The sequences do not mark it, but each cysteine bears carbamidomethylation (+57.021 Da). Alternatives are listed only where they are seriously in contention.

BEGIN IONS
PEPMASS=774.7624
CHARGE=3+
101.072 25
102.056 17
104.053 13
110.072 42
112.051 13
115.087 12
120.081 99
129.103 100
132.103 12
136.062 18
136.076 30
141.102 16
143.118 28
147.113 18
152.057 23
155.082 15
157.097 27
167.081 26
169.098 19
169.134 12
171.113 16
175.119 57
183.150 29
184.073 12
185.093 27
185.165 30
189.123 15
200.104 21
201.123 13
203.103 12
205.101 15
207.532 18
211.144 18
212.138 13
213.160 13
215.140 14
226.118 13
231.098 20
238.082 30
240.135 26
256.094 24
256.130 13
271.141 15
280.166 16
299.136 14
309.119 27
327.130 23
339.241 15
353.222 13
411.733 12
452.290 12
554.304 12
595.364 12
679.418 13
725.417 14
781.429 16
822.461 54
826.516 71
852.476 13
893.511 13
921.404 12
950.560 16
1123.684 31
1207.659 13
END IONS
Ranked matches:
* IVT(+79.97)GVAGVPLKGGAAVAGAVGHGVGK, very likely, 90%
Chemical formula: C100H173N30O31P
Calculated monoisotopic mass: 2321.2621 Da
Precursor error: +1.4 ppm
Explained intensity: 20%
Cleavages seen: 6 of 25
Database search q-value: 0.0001
Peak labels: 147.113 [y1 +K], 554.304 [y6], 781.429 [y9 +GAV], 852.476 [y10 +A], 1207.659 [y15], 213.160 [b2 +IV], 129.103 [y1-H2O], 353.222 [b4-H3PO4], 452.290 [b5-H3PO4], 679.418 [b8-H3PO4], 185.165 [a2], 110.072 [Imm-H]

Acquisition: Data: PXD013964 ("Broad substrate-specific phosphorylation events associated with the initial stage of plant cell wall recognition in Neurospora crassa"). Organism: Neurospora crassa. Sample conditions: strain: FGSC 2489; genotype: wild type; medium: Vogel's salts, pre-grown on 2% sucrose; treatment: D-galacturonic acid + L-rhamnose; dose: 1 mM each; time: 2 minute; extract: IMAC phosphopeptide enrichment. Protease used: trypsin. Spectra from Q Exactive.